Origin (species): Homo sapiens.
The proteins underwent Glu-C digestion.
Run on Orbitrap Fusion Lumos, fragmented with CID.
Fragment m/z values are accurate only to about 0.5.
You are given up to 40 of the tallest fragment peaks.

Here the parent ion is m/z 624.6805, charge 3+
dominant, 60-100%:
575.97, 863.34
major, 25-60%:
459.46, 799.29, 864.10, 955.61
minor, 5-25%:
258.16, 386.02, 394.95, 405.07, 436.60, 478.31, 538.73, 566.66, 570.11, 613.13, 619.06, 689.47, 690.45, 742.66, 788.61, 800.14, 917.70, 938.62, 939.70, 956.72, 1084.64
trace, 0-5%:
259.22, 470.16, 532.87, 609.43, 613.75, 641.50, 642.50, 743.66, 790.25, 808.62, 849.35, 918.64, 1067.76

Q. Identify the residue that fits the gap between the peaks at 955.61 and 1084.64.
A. Here the gap is 129.03, a match for glutamate (E) with its residue mass of 129.04.

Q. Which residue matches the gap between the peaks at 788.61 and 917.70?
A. Observed 129.09, residue mass 129.04, matched to glutamate (E).

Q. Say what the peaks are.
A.
955.61: y8
478.31: y8^2
1084.64: y9
689.47: b5
788.61: b6
394.95: b6^2
917.70: b7
459.46: b7^2
742.66: b12^2
799.29: b13^2
863.34: b14^2
575.97: b14^3
258.16: y2-H2O
938.62: y8-NH3
386.02: b6-H2O^2
690.45: b5+i
918.64: b7+i
939.70: y8-NH3+i
956.72: y8+i

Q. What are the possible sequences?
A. LYRQKVEPLRAELQE - confident, 99%

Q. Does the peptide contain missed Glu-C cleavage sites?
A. Cleavage did not occur after E12; the total is 1.